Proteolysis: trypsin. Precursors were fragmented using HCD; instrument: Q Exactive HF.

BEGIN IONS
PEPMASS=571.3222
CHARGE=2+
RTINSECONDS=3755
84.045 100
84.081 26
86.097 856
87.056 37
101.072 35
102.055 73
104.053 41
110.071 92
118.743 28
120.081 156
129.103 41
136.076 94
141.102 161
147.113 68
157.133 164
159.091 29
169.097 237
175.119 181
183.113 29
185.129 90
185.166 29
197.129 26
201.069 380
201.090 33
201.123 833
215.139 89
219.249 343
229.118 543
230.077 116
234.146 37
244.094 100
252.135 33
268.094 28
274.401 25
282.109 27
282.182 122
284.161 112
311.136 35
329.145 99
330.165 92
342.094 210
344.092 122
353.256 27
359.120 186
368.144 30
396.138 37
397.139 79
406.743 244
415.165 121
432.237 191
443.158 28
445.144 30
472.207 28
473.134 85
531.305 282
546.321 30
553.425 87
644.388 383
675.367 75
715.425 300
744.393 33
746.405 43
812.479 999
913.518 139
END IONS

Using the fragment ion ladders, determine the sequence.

For precursor m/z 571.3222 and charge 2+: neutral mass 1140.630 Da.

y series, C-terminal residue first, counted from water plus a proton (19.018):
y1 175.119: +156.101 = R
y3 432.237: +257.118 = a mass that would fit A + W, or E + K, or E + Q
y4 531.305: +99.068 = V
y5 644.388: +113.083 = L/I
y6 715.425: +71.037 = A
y7 812.479: +97.054 = P
y8 913.518: +101.039 = T
Delta mass, final y ion to intact peptide (MH+): 228.12 = a mass that would fit D + L/I, or E + V

b ladder, read from the N-terminal end, beginning with a proton (1.007):
b2 229.118: +228.111 = a mass that would fit D + L/I, or E + V, or M + P
b3 330.165: +101.047 = T

That gives [gap 228.111]TPALV[gap 257.118]R; these steps do not settle the rest. Each L may be isoleucine.

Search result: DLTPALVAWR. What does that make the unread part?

DL weighs 228.111, for the gap of 228.111.
AW weighs 257.116, for the gap of 257.118.
Total: 1140.629 Da calculated, 1140.630 Da from the precursor.

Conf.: 99%
Ions assigned: 175.119 [y1]; 432.237 [y3]; 531.305 [y4]; 644.388 [y5]; 715.425 [y6]; 812.479 [y7]; 406.743 [y7 2+]; 913.518 [y8]; 229.118 [b2]; 330.165 [b3]; 201.123 [a2]; 141.102 [internal PA-CO]; 157.133 [internal AL-CO]; 169.097 [internal PA]; 185.129 [internal AL]; 197.129 [internal LT-H2O]; 215.139 [internal LT]; 282.182 [internal PAL]; 86.097 [immonium L/I]; 159.091 [immonium W]